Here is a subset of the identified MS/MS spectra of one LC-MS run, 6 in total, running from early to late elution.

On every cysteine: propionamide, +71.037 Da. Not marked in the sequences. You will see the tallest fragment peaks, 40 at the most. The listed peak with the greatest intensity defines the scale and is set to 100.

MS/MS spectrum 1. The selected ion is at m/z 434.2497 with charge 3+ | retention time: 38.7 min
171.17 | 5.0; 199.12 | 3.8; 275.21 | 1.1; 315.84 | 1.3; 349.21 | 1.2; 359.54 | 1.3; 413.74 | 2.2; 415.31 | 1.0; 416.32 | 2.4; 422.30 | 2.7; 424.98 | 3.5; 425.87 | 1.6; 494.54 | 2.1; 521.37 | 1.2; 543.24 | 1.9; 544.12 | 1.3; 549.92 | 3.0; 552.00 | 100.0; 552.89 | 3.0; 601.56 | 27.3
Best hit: VVDEVELLEKK
How sure: very strong, 99%
Peak labels: 552.00: y9++ | 601.56: y10++ | 171.17: a2+ | 199.12: b2+ | 494.54: y8++

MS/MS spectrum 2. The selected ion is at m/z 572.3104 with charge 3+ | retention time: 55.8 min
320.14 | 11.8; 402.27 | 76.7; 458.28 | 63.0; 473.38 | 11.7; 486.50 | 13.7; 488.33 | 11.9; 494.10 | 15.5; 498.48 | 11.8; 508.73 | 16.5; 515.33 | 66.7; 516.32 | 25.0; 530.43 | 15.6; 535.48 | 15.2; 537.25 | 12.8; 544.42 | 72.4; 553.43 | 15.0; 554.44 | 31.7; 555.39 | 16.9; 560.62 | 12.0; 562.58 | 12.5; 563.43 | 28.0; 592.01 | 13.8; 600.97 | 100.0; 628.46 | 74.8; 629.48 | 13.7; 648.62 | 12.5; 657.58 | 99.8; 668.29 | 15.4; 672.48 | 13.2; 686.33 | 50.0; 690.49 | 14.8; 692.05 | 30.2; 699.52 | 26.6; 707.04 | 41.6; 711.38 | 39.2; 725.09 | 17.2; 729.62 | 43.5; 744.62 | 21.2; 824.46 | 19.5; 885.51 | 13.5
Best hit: GLDKVDEQMALLVQR
How sure: very strong, 99%
Peak labels: 600.97: b11++ | 657.58: b12++ | 402.27: y3+ | 628.46: y5+ | 544.42: b10++ or y9++ | 515.33: y4+ | 707.04: b13++ | 699.52: y6+ | 516.32: y4+ isotope | 508.73: b9++ | 535.48: b10-H2O++ or y9-H2O++ | 592.01: b11-H2O++ | 629.48: y5+ isotope | 885.51: b8+ | 648.62: b12-H2O++

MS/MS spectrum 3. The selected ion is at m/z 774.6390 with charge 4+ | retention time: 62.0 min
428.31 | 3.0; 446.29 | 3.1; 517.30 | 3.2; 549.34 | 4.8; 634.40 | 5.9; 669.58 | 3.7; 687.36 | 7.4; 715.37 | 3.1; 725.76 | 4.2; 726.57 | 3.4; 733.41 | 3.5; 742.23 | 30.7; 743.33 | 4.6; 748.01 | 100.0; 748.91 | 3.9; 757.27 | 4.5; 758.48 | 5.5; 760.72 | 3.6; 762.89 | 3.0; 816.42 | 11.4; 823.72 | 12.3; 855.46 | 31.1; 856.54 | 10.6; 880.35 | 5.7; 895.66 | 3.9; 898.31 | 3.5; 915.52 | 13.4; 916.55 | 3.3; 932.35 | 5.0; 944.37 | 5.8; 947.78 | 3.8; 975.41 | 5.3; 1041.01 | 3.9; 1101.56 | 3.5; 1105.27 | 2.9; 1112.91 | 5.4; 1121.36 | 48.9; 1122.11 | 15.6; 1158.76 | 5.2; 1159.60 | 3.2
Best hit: HLGDFTAIPEQQISEQVKGELNQETQR
How sure: strong, 90%
Peak labels: 748.01: y19+++ | 1121.36: y19++ | 855.46: b8+ | 742.23: b7+ | 823.72: y14++ | 856.54: b8+ isotope | 743.33: b7+ isotope | 757.27: y6-H2O+ | 428.31: b8++

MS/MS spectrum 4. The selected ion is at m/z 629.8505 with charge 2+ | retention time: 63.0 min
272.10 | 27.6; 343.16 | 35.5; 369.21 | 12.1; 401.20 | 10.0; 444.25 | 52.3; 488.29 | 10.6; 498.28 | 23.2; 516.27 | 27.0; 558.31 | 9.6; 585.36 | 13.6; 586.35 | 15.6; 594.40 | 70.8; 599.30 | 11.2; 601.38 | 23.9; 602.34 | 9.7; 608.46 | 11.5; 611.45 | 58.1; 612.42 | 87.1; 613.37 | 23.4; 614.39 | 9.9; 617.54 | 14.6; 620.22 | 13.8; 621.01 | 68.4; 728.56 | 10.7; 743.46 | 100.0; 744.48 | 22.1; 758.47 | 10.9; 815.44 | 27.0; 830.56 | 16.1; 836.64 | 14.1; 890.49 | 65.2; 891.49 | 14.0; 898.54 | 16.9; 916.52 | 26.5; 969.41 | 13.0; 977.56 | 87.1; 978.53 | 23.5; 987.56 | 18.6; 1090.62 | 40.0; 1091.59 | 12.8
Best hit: APLSFIWTAPR
How sure: very strong, 99%
Peak labels: 743.46: y6+ | 977.56: y8+ | 594.40: y10++ | 621.01: precursor-H2O++ | 890.49: y7+ | 444.25: y4+ | 1090.62: y9+ | 343.16: y3+ | 272.10: y2+ | 516.27: b5+ | 815.44: b7+ | 916.52: b8+ | 601.38: a6+ | 978.53: y8+ isotope | 498.28: b5-H2O+ | 744.48: y6+ isotope | 987.56: b9+ | 898.54: b8-H2O+ | 891.49: y7+ isotope | 1091.59: y9+ isotope | 369.21: b4+ | 488.29: a5+

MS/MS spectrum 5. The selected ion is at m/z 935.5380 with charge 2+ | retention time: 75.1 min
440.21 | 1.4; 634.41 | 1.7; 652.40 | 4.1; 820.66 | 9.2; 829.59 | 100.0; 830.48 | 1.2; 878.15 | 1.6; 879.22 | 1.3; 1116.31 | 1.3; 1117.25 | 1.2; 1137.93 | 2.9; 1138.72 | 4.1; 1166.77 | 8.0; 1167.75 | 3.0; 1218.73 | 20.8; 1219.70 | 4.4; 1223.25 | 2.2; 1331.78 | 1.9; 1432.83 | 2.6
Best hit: IVPQTLPDLEYLLLSR
How sure: strong, 90%
Peak labels: 829.59: y14++ | 1218.73: y10+ | 820.66: y14-H2O++ | 1219.70: y10+ isotope | 652.40: b6+ | 1432.83: y12+ | 634.41: b6-H2O+

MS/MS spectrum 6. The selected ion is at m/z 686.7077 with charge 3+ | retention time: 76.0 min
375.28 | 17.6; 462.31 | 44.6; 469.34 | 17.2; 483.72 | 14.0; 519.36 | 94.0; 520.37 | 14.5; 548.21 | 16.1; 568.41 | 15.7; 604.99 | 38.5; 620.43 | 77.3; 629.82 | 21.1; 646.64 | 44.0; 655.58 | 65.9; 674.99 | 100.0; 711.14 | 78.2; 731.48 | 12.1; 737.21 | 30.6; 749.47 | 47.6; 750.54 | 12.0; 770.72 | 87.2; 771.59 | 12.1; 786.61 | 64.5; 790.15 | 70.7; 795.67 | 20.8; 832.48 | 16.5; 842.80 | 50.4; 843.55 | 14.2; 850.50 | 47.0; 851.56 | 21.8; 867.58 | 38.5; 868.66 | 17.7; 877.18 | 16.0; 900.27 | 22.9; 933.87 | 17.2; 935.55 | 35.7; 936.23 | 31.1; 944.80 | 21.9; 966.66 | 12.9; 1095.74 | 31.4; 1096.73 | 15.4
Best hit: VAANLVDAIVELTETGSSLR
How sure: very strong, 99%
Peak labels: 519.36: y5+ | 770.72: b15++ | 711.14: b14-H2O++ | 620.43: y6+ | 790.15: b16-H2O++ | 655.58: b13++ | 842.80: b17++ | 749.47: y7+ | 850.50: y8+ | 462.31: y4+ | 646.64: b13-H2O++ | 867.58: b9+ | 604.99: b12++ | 1095.74: b11+ | 900.27: y17-H2O++ | 944.80: y18++ | 851.56: y8+ isotope | 795.67: y15++ | 868.66: b9+ isotope | 375.28: y3+ | 469.34: b5+ | 933.87: b19-H2O++ | 832.48: y8-H2O+ | 548.21: b11++ | 877.18: b18-H2O++ | 568.41: b6+ | 1096.73: b11+ isotope | 520.37: y5+ isotope | 483.72: b10++ | 966.66: b10+ | 731.48: y7-H2O+ | 750.54: y7+ isotope

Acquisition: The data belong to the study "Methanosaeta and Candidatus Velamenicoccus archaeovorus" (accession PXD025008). The sample: run type: fraction series; organism: Methanosaeta and Candidatus Velamenicoccus archaeovorus (enrichment culture); material: cells; medium: methanogenic medium with limonene as carbon source; extract: 10 000 S pellet (10kS cells); fraction: gel slice 02. enzyme=trypsin. For these measurements the instrument was LTQ Orbitrap Velos and fragmentation was done by CID. Low-resolution MS/MS; allow 0.5 m/z on fragment masses.